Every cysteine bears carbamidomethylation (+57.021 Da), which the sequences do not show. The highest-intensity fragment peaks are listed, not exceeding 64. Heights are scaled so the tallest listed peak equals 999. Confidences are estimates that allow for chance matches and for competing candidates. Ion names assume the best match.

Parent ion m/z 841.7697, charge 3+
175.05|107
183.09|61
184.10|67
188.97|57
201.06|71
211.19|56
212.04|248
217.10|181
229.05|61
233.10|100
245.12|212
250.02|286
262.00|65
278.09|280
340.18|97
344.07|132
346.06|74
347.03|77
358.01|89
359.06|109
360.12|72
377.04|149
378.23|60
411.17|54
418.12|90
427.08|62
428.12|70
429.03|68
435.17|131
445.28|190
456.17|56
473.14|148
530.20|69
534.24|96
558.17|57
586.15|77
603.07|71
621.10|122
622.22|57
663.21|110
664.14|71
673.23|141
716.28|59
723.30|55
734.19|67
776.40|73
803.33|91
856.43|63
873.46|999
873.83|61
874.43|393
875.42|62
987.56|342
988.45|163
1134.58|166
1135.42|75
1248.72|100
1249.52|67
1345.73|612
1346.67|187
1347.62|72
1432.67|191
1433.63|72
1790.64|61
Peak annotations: 175.05 (y1 +R); 435.17 (y3 +FI); 534.24 (y4 +V); 663.21 (y5 +E); 776.40 (y6 +L); 873.46 (y7 +P); 987.56 (y8 +N); 1134.58 (y9 +F); 1248.72 (y10 +N); 1345.73 (y11 +P); 673.23 (y11^2); 1432.67 (y12 +S); 278.09 (b2 +NY); 377.04 (b3 +V); 621.10 (b5 +ED); 734.19 (b6 +I); 418.12 (y3-17); 856.43 (y7-17); 359.06 (b3-18); 716.28 (b6-18); 250.02 (a2); 803.33 (a7); 622.22 (b5 isotope); 988.45 (y8 isotope); 1135.42 (y9 isotope); 1249.52 (y10 isotope); 1346.67 (y11 isotope); 1433.63 (y12 isotope)
Candidate: NYVEDIPFLSPNFNPLEVFIR (secure, 99%)
Modifications: none; Chemical formula: C120H175N27O33; Monoisotopic mass: 2522.2846 Da; Precursor mass error: +1.1 ppm; Neutral mass: 2522.287 Da; Order not shown by the fragments: N1-Y2, E4-D5, P7-L9, F19-I20

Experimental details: Protease for the digest: trypsin. Acquired with HCD fragmentation. Fragment tolerance: 0.5 m/z.